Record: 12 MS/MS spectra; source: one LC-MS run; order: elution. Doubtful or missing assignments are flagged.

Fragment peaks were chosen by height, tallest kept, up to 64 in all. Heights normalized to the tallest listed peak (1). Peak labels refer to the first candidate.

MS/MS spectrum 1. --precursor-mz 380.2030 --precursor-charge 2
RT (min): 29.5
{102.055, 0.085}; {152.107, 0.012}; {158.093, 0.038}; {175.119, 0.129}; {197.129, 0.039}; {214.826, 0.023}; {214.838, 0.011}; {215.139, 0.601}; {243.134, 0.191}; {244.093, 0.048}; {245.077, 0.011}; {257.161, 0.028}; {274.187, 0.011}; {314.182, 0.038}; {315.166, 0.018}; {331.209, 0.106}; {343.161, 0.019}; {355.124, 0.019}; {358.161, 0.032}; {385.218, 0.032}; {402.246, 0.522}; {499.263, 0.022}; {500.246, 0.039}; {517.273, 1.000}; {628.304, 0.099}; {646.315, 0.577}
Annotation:
m/z 175.119: y1 +R
m/z 274.187: y2 +V
m/z 517.273: y5 +GGE
m/z 646.315: y6 +E
m/z 243.134: b2 +LE
m/z 158.093: y1-NH3
m/z 257.161: y2-NH3
m/z 385.218: y3-H2O
m/z 499.263: y5-H2O
m/z 500.246: y5-NH3
m/z 628.304: y6-H2O
m/z 215.139: a2
m/z 244.093: internal-EGG
m/z 343.161: internal-GGEV
m/z 102.055: immonium E
Interpretation: LEGGEVR, 0.80

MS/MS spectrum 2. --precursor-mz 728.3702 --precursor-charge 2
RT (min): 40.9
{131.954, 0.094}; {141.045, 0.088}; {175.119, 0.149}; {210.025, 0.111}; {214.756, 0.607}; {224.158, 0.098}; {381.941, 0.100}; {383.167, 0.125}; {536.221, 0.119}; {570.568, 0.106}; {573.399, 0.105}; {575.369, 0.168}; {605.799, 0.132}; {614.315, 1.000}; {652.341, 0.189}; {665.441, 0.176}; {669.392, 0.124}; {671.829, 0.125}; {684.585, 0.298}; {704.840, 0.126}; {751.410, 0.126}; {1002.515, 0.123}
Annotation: no assignments
Interpretation: no confident match

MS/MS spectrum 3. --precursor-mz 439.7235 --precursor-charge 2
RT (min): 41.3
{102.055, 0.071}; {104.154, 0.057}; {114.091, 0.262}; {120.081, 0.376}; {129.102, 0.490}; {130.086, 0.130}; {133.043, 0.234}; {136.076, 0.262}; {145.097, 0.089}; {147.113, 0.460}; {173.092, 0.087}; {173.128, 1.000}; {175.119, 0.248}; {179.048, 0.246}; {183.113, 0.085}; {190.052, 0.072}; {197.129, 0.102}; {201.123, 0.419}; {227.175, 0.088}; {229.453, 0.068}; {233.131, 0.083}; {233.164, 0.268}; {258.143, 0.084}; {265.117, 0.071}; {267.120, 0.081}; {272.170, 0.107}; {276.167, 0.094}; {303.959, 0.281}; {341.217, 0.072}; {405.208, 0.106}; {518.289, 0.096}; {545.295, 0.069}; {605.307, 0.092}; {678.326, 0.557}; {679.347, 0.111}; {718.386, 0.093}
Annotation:
m/z 175.119: y1 +R
m/z 276.167: y2 +T
m/z 405.208: y3 +E
m/z 518.289: y4 +L
m/z 678.326: y5 +C(cam)
m/z 201.123: b2 +SL
m/z 183.113: b2-H2O
m/z 173.128: a2
m/z 102.055: immonium E
m/z 133.043: immonium C(cam)
Interpretation: SLC(cam)LETR, 0.85
Modified residues: carbamidomethylation on C3
Error: -0.3 ppm
Backbone bonds with an ion: 5 of 6

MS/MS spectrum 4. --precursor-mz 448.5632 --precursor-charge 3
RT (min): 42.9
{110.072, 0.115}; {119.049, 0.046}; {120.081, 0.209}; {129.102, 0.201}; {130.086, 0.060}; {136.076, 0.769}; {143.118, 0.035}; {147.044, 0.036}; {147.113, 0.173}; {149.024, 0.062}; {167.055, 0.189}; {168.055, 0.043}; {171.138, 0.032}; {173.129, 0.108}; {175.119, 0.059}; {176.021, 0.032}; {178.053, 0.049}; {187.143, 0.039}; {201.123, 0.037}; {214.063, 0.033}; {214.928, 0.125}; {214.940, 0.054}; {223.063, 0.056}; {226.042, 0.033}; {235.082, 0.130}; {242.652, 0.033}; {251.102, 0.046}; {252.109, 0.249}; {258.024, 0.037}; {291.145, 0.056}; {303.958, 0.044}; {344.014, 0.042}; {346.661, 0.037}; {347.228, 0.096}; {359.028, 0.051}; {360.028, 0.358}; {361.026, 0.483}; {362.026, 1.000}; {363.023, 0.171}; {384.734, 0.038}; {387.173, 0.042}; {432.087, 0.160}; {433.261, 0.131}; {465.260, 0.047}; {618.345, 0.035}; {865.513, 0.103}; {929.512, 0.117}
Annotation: no assignments
Interpretation: unknown

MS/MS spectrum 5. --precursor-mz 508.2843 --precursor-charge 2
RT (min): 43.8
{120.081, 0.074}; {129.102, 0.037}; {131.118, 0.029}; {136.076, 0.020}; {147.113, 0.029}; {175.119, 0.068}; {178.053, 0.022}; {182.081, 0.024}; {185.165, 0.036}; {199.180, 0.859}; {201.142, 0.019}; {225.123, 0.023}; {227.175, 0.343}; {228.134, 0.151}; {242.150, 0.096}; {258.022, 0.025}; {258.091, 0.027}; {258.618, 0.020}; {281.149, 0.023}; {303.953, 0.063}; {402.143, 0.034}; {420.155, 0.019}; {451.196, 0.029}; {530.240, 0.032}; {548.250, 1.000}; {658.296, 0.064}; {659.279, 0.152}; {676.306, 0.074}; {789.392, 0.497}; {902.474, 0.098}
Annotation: no assignments
Interpretation: no confident match

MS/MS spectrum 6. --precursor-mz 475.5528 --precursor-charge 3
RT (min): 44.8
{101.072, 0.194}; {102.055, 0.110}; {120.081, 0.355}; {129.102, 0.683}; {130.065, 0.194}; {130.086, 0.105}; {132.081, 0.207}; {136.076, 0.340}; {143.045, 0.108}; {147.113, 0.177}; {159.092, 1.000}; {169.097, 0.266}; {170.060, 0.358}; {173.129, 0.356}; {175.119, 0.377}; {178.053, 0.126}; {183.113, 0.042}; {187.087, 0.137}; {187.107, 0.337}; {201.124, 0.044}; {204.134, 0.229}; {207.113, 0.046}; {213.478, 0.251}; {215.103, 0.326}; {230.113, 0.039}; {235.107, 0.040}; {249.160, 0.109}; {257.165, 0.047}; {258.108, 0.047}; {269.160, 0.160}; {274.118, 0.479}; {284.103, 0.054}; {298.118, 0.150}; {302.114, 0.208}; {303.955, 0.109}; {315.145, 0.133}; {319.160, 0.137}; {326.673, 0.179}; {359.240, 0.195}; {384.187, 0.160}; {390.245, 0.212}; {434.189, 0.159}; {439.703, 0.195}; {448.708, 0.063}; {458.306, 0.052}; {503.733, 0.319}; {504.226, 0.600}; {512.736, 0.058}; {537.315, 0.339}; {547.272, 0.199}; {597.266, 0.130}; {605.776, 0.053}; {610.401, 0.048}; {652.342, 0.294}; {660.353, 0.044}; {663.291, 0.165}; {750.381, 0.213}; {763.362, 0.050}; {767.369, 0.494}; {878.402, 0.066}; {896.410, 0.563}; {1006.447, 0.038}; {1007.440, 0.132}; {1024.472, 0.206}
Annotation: no assignments
Interpretation: unassigned

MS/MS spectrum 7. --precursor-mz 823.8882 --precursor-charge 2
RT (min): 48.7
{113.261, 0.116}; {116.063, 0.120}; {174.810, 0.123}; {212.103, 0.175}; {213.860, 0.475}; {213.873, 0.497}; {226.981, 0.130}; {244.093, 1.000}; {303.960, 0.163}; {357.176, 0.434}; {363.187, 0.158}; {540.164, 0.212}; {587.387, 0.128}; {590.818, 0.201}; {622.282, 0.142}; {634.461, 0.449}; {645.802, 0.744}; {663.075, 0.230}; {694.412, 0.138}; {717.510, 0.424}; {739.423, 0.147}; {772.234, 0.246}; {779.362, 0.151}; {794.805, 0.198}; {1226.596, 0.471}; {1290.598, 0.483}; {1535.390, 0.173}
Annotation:
m/z 363.187: y3 +TDK
m/z 1290.598: y12
m/z 645.802: y12++
m/z 244.093: b2 +QD
m/z 357.176: b3 +L
m/z 1226.596: y12-CH4SO
m/z 622.282: b6-NH3
Interpretation: QDLPNAM(ox)NAAEITDK, 0.60

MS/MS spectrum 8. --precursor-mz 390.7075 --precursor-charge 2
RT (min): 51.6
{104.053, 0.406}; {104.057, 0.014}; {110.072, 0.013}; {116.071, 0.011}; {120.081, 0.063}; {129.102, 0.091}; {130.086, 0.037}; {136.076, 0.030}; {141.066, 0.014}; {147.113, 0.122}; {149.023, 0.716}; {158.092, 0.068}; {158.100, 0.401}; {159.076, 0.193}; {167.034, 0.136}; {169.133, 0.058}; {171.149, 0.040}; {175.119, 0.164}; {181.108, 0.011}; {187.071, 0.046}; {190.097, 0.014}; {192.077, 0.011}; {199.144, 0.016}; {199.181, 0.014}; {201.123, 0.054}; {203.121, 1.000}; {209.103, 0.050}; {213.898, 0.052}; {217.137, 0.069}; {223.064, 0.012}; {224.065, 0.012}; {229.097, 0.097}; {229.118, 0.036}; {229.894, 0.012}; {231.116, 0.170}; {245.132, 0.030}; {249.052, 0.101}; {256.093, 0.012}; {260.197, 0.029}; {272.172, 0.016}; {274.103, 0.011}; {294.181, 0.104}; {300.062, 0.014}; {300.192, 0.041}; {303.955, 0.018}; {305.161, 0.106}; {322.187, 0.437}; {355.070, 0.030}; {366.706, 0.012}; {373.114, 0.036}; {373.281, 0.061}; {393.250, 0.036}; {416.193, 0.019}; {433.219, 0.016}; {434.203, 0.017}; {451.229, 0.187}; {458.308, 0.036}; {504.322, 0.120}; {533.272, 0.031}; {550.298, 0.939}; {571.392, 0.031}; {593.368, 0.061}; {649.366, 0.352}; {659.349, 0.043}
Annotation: no assignments
Interpretation: unassigned

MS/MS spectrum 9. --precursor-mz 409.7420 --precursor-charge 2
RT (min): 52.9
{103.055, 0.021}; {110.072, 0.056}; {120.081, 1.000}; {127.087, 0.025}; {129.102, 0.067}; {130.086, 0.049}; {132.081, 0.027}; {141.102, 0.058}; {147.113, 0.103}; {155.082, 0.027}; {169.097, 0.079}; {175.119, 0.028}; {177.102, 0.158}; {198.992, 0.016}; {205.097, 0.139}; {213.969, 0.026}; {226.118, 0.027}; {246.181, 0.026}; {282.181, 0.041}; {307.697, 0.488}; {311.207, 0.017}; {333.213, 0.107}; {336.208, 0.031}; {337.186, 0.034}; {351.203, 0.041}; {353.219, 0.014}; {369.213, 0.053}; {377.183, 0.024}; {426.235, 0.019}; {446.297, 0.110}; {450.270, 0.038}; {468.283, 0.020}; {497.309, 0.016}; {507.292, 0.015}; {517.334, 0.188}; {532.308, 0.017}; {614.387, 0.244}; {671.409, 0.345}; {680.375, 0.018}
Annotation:
m/z 147.113: y1 +K
m/z 246.181: y2 +V
m/z 333.213: y3 +S
m/z 446.297: y4 +L
m/z 517.334: y5 +A
m/z 614.387: y6 +P
m/z 307.697: y6++
m/z 671.409: y7 +G
m/z 336.208: y7++
m/z 205.097: b2 +FG
m/z 129.102: y1-H2O
m/z 130.086: y1-NH3
m/z 177.102: a2
m/z 127.087: internal-GP-CO
m/z 141.102: internal-PA-CO
m/z 155.082: internal-GP
m/z 169.097: internal-PA
m/z 226.118: internal-GPA
m/z 282.181: internal-PAL
m/z 369.213: internal-PALS
m/z 468.283: internal-PALSV
m/z 120.081: immonium F
Interpretation: FGPALSVK, 0.98
Modified residues: none
Error: -0.4 ppm
Backbone bonds with an ion: 7 of 7

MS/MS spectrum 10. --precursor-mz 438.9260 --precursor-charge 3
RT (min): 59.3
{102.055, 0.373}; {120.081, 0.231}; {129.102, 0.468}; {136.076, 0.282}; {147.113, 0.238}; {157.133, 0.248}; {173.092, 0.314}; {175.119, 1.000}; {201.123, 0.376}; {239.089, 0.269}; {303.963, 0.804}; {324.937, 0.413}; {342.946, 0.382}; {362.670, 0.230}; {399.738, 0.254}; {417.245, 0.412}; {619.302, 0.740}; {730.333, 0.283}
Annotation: no assignments
Interpretation: not identified

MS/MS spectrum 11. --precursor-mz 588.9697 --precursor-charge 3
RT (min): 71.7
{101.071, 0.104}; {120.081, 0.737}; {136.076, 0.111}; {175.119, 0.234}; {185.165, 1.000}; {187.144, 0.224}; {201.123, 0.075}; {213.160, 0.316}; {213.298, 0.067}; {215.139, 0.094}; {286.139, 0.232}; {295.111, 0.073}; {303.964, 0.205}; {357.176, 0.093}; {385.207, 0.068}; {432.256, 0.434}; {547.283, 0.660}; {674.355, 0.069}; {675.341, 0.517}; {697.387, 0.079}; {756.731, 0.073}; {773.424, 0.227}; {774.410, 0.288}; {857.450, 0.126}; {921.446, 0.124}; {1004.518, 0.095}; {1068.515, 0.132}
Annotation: no assignments
Interpretation: unidentified

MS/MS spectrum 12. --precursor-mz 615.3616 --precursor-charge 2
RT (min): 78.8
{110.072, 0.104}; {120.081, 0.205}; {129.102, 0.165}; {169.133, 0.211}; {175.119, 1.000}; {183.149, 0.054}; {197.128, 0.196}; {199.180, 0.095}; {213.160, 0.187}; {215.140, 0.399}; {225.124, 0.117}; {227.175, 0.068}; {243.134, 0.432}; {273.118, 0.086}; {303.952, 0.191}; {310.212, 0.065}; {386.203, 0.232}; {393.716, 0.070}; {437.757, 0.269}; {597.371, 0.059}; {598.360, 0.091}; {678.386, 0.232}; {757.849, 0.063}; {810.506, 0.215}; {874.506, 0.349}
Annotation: no assignments
Interpretation: unknown

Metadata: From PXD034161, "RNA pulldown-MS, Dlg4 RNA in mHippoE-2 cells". Source organism: Mus musculus. The study seeks RNA-binding proteins that prefer m6A-modified RNA, using a biotinylated RNA bait from a known m6A site in the Dlg4 (PSD-95) mRNA 3'-UTR. Lysates of a mouse hippocampal cell line were pulled down with m6A-RNA, unmodified A-RNA or no RNA, and the eluates were compared by proteomics. The sample: strain: mHippoE-2; material: hippocampal cell line lysate; extract: RNA pulldown, streptavidin-agarose, biotin elution. The peptides result from digestion with trypsin. The experiment used Q Exactive HF as its mass spectrometer.